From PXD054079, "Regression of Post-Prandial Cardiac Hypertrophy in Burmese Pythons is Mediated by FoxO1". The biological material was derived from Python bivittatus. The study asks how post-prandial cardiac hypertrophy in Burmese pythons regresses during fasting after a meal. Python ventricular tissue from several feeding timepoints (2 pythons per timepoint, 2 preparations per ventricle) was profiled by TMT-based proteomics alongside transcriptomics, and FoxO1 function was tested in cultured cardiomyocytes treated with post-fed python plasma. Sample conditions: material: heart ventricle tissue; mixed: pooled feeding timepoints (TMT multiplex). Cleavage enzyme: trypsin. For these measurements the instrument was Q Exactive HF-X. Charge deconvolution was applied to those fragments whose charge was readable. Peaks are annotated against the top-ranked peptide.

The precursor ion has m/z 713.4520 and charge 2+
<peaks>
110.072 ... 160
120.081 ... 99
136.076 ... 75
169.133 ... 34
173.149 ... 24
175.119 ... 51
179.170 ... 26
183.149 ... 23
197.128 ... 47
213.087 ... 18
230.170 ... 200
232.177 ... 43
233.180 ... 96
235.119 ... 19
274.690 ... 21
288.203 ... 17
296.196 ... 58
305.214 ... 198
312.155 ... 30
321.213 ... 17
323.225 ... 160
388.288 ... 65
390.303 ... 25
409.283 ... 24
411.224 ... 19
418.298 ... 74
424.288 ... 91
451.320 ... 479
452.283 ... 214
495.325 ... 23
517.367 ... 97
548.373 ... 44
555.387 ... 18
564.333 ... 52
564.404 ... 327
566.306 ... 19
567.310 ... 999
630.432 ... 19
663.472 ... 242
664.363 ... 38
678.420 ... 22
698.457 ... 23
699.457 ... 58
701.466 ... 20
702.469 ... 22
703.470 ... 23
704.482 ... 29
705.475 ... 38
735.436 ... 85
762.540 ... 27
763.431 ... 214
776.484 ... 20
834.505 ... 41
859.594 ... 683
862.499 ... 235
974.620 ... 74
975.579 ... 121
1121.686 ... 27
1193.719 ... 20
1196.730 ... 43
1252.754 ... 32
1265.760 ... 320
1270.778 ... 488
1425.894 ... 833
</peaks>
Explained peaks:
y1 +K[TMTpro]: 451.320
y2 +L: 564.404
y3 +V: 663.472
y4 +V: 762.540
y5 +P: 859.594
y6 +D: 974.620
b1 +[TMTpro]-F: 452.283
b2 +D: 567.310
b3 +P: 664.363
b4 +V: 763.431
b5 +V: 862.499
b6 +L: 975.579
a1: 424.288
a4: 735.436
a5: 834.505
parent: 1425.894
internal-PV-CO: 169.133
internal-PV: 197.128
internal-DP: 213.087
internal-PVV: 296.196
internal-DPV: 312.155
internal-PVVL: 409.283
internal-DPVV: 411.224
F immonium: 120.081
cleaved tag: 305.214
ID: [TMTpro]-FDPVVLK[TMTpro], probability 99%
Matched intensity: 67%
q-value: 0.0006
Protein match: Large ribosomal subunit protein uL30m (MRPL30, A0A9F2R533)
Protein positions: 89-95
Species: Python bivittatus
Order taken from the database: none